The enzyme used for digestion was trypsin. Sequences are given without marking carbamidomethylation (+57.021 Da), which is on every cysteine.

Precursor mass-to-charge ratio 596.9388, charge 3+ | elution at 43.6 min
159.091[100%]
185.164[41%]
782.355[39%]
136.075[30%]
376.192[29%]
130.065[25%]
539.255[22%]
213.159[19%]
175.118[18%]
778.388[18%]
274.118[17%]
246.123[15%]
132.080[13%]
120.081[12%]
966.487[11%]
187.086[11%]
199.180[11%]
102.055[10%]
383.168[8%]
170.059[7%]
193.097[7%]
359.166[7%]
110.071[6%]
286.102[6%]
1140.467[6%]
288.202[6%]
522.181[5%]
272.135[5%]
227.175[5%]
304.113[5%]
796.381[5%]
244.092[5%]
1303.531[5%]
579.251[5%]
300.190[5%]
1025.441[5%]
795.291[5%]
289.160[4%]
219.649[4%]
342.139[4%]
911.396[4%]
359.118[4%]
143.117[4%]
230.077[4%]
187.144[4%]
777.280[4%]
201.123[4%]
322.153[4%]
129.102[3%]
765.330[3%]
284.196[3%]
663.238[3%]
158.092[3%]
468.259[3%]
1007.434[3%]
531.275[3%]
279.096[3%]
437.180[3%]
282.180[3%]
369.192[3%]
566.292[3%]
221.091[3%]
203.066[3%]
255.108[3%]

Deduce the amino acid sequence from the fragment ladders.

The precursor at m/z 596.9388 with charge 3+ has a neutral mass of 1787.795 Da.

Series: y; read from: C-terminus; start: water plus a proton (19.018):
y1 175.118: +156.100 = R
y2 289.160: +114.042 = N
y3 376.192: +87.032 = S
y4 539.255: +163.063 = Y
y6 782.355: +243.100 = a gap that fits D + Q, or E + N, or G + W (order open)
y7 911.396: +129.041 = E
y8 1025.441: +114.045 = N
y9 1140.467: +115.026 = D
y10 1303.531: +163.064 = Y
From the final y ion to the full peptide (MH+): 485.27 = a gap, not read here

Beginning at a proton (1.007), read the b ions from the N-terminus:
b2 213.159: +212.152 = a gap that fits L/I + V (order open)
b3 300.190: +87.031 = S
b 1007.434: +707.244 = a gap, not read here

b 300.190 plus y 1303.531 differs from the neutral mass plus two protons by 186.09 = W

Reading, N- to C-terminus: <gap 212.152>SWYDNE<gap 243.100>YSNR (unresolved stretches are given as masses).

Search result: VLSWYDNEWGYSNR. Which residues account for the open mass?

The gap of 212.152 is VL, calculated 212.152.
The gap of 243.100 is WG, calculated 243.101.
The peptide's calculated mass is 1787.790 Da.

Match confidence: 99%
Interpreted peaks:
102.055: Imm-E
136.075: Imm-Y
158.092: y1-NH3+
159.091: Imm-W
175.118: y1+
185.164: a2+
193.097: GY-CO internal
201.123: LS internal
213.159: b2+
221.091: GY internal
230.077: DN internal
244.092: NE internal
246.123: SW-CO internal
272.135: y2-NH3+
274.118: SW internal
279.096: YD internal
282.180: b3-H2O+
289.160: y2+
300.190: b3+
359.118: DNE internal
359.166: y3-NH3+
376.192: y3+
383.168: y6-NH3++
437.180: SWY internal
468.259: b4-H2O+
522.181: YDNE internal
539.255: y4+
579.251: y5-NH3+
765.330: y6-NH3+
782.355: y6+
911.396: y7+
1007.434: b8+
1025.441: y8+
1140.467: y9+
1303.531: y10+
Apparently also in the isolation window: ILGLTEYLDR/2 at m/z 596.83, with b2+ 227.175, b3+ 284.196, y4+ 566.292, y6+ 796.381, y8+ 966.487